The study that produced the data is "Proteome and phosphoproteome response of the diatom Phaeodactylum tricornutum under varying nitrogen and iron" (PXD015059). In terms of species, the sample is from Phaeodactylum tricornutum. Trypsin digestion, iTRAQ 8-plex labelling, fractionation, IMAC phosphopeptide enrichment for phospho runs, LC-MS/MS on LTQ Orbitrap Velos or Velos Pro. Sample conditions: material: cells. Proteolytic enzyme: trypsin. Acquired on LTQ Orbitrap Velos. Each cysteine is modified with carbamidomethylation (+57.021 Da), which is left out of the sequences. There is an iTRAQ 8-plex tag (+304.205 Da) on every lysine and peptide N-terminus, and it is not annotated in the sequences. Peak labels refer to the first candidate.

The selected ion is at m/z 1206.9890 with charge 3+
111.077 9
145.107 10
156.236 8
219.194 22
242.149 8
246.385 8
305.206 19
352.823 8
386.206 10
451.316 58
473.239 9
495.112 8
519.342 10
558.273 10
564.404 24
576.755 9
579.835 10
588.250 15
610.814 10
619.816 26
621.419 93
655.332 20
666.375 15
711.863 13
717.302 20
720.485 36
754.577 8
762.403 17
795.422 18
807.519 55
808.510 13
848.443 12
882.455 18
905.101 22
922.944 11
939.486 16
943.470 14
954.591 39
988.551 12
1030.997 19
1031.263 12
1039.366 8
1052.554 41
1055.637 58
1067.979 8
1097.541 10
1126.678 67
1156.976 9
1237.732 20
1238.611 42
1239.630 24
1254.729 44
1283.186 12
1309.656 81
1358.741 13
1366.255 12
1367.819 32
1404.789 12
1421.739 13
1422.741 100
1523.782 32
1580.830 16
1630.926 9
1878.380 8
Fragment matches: y1 +K at 451.316, y2 +L at 564.404, y3 +G at 621.419, y4 +V at 720.485, y5 +S at 807.519, y6 +F at 954.591, y7 +T at 1055.637, y8 +A at 1126.678, y9 +Q at 1254.729, y10 +L at 1367.819, b2 +TL at 519.342, b3 +M[Oxidation] at 666.375, b4 +E at 795.422, b5 +S at 882.455, b6 +G at 939.486, b7 +L at 1052.554, b9 +GE at 1238.611, b10 +A at 1309.656, b11 +I at 1422.741, b12 +T at 1523.782, b13 +G at 1580.830, b7-CH4SO at 988.551, b11-CH4SO at 1358.741, internal LQ at 242.149
Candidate: TLM[Oxidation]ESGLGEAITGGGLSDELLQATFSVGLK - 99%
Mods: oxidation on M3
Monoisotopic mass: 3617.9324 Da
Error: +3.5 ppm
Bond coverage: 21 of 29
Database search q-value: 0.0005
Source protein: Peptidase M16C associated domain-containing protein (PHATRDRAFT_232, B7FSD7)
Species: Phaeodactylum tricornutum
Residues whose order the peaks leave open: T1-L2, G8-E9, G14-L20